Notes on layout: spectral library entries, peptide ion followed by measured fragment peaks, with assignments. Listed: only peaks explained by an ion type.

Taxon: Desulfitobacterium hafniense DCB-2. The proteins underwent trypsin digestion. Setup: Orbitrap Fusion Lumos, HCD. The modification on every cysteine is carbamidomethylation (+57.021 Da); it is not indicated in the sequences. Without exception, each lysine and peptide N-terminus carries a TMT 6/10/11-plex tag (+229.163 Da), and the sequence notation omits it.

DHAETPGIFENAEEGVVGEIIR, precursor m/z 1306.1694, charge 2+
• mz[110.072] = 10 (immonium H)
• mz[175.119] = 32 (y1)
• mz[209.104] = 12 (HA internal)
• mz[230.171] = 30 (intact tag)
• mz[271.177] = 8 (y2-NH3)
• mz[286.141] = 9 (EGV internal)
• mz[345.199] = 100 (b1)
• mz[401.289] = 16 (y3)
• mz[454.263] = 41 (a2)
• mz[482.258] = 84 (b2)
• mz[525.301] = 24 (a3)
• mz[544.279] = 9 (PGIFE internal)
• mz[553.296] = 64 (b3)
• mz[587.353] = 11 (y5)
• mz[654.344] = 32 (a4)
• mz[682.339] = 94 (b4)
• mz[686.422] = 9 (y6)
• mz[755.392] = 24 (a5)
• mz[765.376] = 27 (b5-H2O)
• mz[783.387] = 41 (b5)
• mz[842.512] = 42 (y8)
• mz[937.461] = 15 (b7)
• mz[971.555] = 22 (y9)
• mz[1022.550] = 9 (a8)
• mz[1050.545] = 11 (b8)
• mz[1171.635] = 12 (y11)
• mz[1268.653] = 7 (y12-NH3)
• mz[1269.655] = 8 (y12-NH3 isotope)
• mz[1285.678] = 18 (y12)
• mz[1286.681] = 18 (y12 isotope)
• mz[1297.663] = 8 (prec-NH3^2)
• mz[1561.789] = 11 (y14)
• mz[1562.792] = 18 (y14 isotope)
• mz[1828.947] = 16 (y17)
Certainty: very high, 99%

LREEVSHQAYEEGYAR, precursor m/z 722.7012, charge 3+
• mz[110.072] = 87 (immonium H)
• mz[136.076] = 49 (immonium Y)
• mz[158.093] = 13 (y1-NH3)
• mz[175.120] = 49 (y1)
• mz[225.099] = 13 (SH internal)
• mz[230.171] = 22 (intact tag)
• mz[379.226] = 13 (b4^2)
• mz[463.271] = 15 (b6-H2O^2)
• mz[466.243] = 42 (y4)
• mz[472.276] = 18 (b6^2)
• mz[540.807] = 56 (b7^2)
• mz[595.286] = 30 (y5)
• mz[604.836] = 54 (b8^2)
• mz[640.356] = 28 (b9^2)
• mz[717.028] = 16 (prec-NH3^3)
• mz[724.328] = 30 (y6)
• mz[740.417] = 22 (b4-NH3)
• mz[757.443] = 24 (b4)
• mz[856.514] = 14 (b5)
• mz[887.393] = 65 (y7)
• mz[915.549] = 18 (a6)
• mz[926.522] = 27 (b6-NH3)
• mz[943.544] = 41 (b6)
• mz[958.430] = 100 (y8)
• mz[1052.608] = 23 (a7)
• mz[1069.468] = 21 (y9-NH3)
• mz[1080.604] = 32 (b7)
• mz[1086.489] = 54 (y9)
Certainty: very high, 99%

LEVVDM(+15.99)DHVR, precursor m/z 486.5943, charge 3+
• mz[102.055] = 5 (immonium E)
• mz[110.072] = 10 (immonium H)
• mz[175.120] = 21 (y1)
• mz[206.127] = 9 (y3^2)
• mz[230.171] = 30 (intact tag)
• mz[274.188] = 16 (y2)
• mz[315.261] = 6 (a1)
• mz[343.256] = 19 (b1)
• mz[411.248] = 34 (y3)
• mz[444.304] = 12 (a2)
• mz[472.299] = 100 (b2)
• mz[526.275] = 12 (y4)
• mz[543.372] = 18 (a3)
• mz[571.367] = 53 (b3)
• mz[609.312] = 14 (y5-CH4SO)
• mz[670.436] = 8 (b4)
• mz[724.338] = 33 (y6-CH4SO)
• mz[785.463] = 12 (b5)
• mz[788.336] = 5 (y6)
• mz[823.407] = 6 (y7-CH4SO)
Certainty: very high, 99%

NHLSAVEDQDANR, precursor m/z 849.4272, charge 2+
• mz[110.072] = 13 (immonium H)
• mz[158.093] = 11 (y1-NH3)
• mz[175.119] = 32 (y1)
• mz[230.171] = 44 (intact tag)
• mz[251.151] = 10 (HL internal)
• mz[272.136] = 12 (y2-NH3)
• mz[316.219] = 18 (a1)
• mz[344.214] = 67 (b1)
• mz[360.200] = 100 (y3)
• mz[453.279] = 45 (a2)
• mz[481.274] = 69 (b2)
• mz[566.364] = 10 (a3)
• mz[585.276] = 9 (y5-H2O)
• mz[586.260] = 16 (y5-NH3)
• mz[594.358] = 31 (b3)
• mz[603.286] = 77 (y5)
• mz[681.392] = 20 (b4)
• mz[718.314] = 16 (y6)
• mz[734.416] = 10 (b5-H2O)
• mz[752.428] = 22 (b5)
• mz[840.913] = 15 (prec-NH3^2)
• mz[847.357] = 12 (y7)
• mz[851.495] = 15 (b6)
• mz[946.423] = 9 (y8)
• mz[1017.462] = 16 (y9)
• mz[1095.566] = 25 (b8)
• mz[1104.494] = 69 (y10)
• mz[1217.579] = 31 (y11)
• mz[1338.652] = 13 (b10)
• mz[1354.637] = 19 (y12)
Certainty: very high, 99%

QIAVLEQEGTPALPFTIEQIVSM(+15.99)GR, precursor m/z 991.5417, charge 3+
• mz[141.102] = 19 (PA-CO internal)
• mz[169.097] = 35 (PA internal)
• mz[217.134] = 15 (PF-CO internal)
• mz[230.171] = 13 (intact tag)
• mz[240.098] = 11 (EQ-H2O internal)
• mz[245.129] = 9 (PF internal)
• mz[258.109] = 19 (EQ internal)
• mz[328.166] = 11 (PFT-H2O internal)
• mz[346.177] = 13 (PFT internal)
• mz[358.230] = 20 (b1)
• mz[402.210] = 8 (y4-CH4SO)
• mz[471.314] = 26 (b2)
• mz[501.279] = 10 (y5-CH4SO)
• mz[542.352] = 65 (b3)
• mz[565.277] = 7 (y5)
• mz[641.420] = 100 (b4)
• mz[716.362] = 7 (PFTIEQ internal)
• mz[742.422] = 13 (y7-CH4SO)
• mz[754.504] = 65 (b5)
• mz[871.464] = 11 (y8-CH4SO)
• mz[883.547] = 57 (b6)
• mz[935.464] = 7 (y8)
• mz[984.546] = 11 (y9-CH4SO)
• mz[1011.605] = 22 (b7)
• mz[1085.596] = 20 (y10-CH4SO)
• mz[1140.649] = 20 (b8)
• mz[1197.671] = 13 (b9)
• mz[1232.664] = 8 (y11-CH4SO)
• mz[1280.708] = 7 (b10-H2O)
• mz[1298.715] = 13 (b10)
• mz[1329.718] = 99 (y12-CH4SO)
• mz[1393.715] = 27 (y12)
• mz[1610.894] = 17 (y15-CH4SO)
• mz[1611.893] = 20 (y15-CH4SO isotope)
Certainty: very high, 99%